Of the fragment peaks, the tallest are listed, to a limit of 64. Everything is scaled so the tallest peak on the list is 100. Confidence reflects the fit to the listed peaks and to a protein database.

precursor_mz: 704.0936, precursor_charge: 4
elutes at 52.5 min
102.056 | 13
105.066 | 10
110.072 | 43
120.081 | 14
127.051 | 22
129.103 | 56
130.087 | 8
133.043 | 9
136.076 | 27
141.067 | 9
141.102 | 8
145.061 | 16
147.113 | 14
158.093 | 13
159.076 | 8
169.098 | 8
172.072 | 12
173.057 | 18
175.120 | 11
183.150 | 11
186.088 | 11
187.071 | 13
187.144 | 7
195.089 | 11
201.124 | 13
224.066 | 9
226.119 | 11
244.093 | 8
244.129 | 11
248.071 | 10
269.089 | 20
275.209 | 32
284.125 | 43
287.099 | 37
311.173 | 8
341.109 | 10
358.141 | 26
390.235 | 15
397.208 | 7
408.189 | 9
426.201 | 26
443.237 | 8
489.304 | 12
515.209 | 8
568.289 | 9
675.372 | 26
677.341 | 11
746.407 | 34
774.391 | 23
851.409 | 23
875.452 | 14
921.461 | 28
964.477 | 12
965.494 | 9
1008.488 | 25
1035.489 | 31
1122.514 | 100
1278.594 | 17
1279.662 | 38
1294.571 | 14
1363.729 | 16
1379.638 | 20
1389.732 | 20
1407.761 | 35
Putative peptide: N(deam)GNALYGHPLPADITGVSC(cam)EAGEVDKK, probability 0.75; NGN(deam)ALYGHPLPADITGVSC(cam)EAGEVDKK, probability 0.25
Localization is not certain.
Fragment assignments for the leading candidate:
Imm-E	102.056
Imm-H	110.072
y(1)-H2O	129.103
y(1)-NH3	130.087
Imm-C(cam)	133.043
Imm-Y	136.076
internal TG-H2O	141.067
internal PA-CO	141.102
a(2)	145.061
y(1)	147.113
internal NA-CO	158.093
internal TG	159.076
internal PA	169.098
internal GN	172.072
b(2)	173.057
internal NA	186.088
internal AD	187.071
internal GH	195.089
internal DK	244.129
internal SC(cam)	248.071
b(3)-H2O	269.089
y(2)	275.209
internal PAD	284.125
b(3)	287.099
b(4)-NH3	341.109
b(4)	358.141
y(3)	390.235
internal LPAD	397.208
y(4)	489.304
b(11) 2+	568.289
y(6)	675.372
y(7)	746.407
y(8)	875.452
y(9)	1035.489
y(10)	1122.514
y(12)	1278.594
y(13)	1379.638

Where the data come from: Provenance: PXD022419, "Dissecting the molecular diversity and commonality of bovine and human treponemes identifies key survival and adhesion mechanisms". Experimental condition: material: cell pellet. Enzymatic digestion was performed using trypsin. Measured on Q Exactive.